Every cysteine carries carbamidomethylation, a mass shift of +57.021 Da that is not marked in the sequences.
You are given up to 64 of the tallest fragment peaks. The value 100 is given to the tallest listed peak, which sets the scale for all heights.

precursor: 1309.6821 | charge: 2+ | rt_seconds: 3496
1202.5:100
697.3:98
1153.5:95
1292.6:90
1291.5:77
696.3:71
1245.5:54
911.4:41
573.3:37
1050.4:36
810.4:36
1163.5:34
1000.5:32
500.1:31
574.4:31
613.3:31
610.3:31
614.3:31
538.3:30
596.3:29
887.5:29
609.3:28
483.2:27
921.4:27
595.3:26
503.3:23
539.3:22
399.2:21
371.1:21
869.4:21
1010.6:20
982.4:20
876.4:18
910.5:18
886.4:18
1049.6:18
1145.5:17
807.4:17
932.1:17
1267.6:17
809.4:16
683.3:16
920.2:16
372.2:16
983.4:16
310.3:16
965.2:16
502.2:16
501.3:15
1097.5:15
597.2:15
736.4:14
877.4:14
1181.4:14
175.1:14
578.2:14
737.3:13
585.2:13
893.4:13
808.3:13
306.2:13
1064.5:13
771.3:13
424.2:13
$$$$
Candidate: KLM[+15.9949]CLFNSCVVPGGETLPPLLTR
How sure: medium
Alternatives: none close
Ions assigned: y1 = 175.1, b3-18 = 371.1, y4 = 502.2, y6 = 696.3, b6 or y7 = 809.4, y8 = 910.5, a8 = 982.4, b8 = 1010.6, y11 = 1153.5, y22^2 = 1245.5

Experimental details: Taxon: Salmonella phage SPN3US. Conditions of this sample: material: cells; medium: M9CA medium with glucose. Proteolysis: trypsin. Instrument of acquisition: Orbitrap Fusion Lumos. Fragments were measured at unit resolution, so match them within 0.5 m/z.